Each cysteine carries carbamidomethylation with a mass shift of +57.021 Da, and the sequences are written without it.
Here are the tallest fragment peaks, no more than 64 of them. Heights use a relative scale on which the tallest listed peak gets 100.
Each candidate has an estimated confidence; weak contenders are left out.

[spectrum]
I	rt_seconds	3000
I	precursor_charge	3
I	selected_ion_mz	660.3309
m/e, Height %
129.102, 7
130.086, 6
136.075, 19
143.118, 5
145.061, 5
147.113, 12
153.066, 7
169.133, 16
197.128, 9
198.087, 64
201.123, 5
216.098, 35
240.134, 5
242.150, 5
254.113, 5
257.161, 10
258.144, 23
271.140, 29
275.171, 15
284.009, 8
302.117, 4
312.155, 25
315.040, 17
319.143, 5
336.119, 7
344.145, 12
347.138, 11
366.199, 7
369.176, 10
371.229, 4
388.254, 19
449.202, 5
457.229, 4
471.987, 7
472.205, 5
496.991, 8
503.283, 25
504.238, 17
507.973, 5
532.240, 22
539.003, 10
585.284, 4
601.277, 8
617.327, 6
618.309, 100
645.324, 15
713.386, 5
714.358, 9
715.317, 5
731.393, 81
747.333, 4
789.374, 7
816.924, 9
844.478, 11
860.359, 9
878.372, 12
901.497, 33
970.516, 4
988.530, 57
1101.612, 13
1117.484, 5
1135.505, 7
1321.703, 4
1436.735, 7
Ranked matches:
#1 GSAMPVDGYISGLLN(deam)DIQK (near certain)
Modifications: deamidation on N15; Formula: C86H139N21O30S; Precursor mass error: -0.4 ppm; Intensity explained: 82%; Observed mass: 1977.971 Da; Order not fixed by the main ion series: G1-S2, P5-V6, G8-Y9
Fragment matches: 129.10 = y1-H2O+ | 130.09 = y1-NH3+ | 136.08 = immonium Y | 145.06 = b2+ | 147.11 = y1+ | 169.13 = internal PV-CO | 197.13 = internal PV | 198.09 = b3-H2O+ | 201.12 = internal IS | 216.10 = b3+ | 242.15 = internal IQ | 257.16 = y2-H2O+ | 258.14 = y2-NH3+ | 275.17 = y2+ | 312.16 = internal PVD | 319.14 = a4+ | 336.12 = internal DGY | 344.15 = internal LN(deam)D | 347.14 = b4+ | 366.20 = y6++ | 369.18 = internal PVDG | 371.23 = y3-NH3+ | 388.25 = y3+ | 449.20 = internal DGYI | 457.23 = internal LLN(deam)D | 472.21 = internal N(deam)DIQ | 503.28 = y4+ | 532.24 = internal PVDGY | 601.28 = y5-NH3+ | 618.31 = y5+ | 645.32 = internal PVDGYI | 713.39 = y6-H2O+ | 731.39 = y6+ | 816.92 = y15++ | 844.48 = y7+ | 860.36 = b9-H2O+ | 878.37 = b9+ | 901.50 = y8+ | 970.52 = y9-H2O+ | 988.53 = y9+ | 1101.61 = y10+ | 1135.51 = b12+ | 1321.70 = y12+ | 1436.74 = y13+

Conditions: The sample was sourced from Homo sapiens. The proteins underwent trypsin digestion. The spectra were recorded with HCD fragmentation.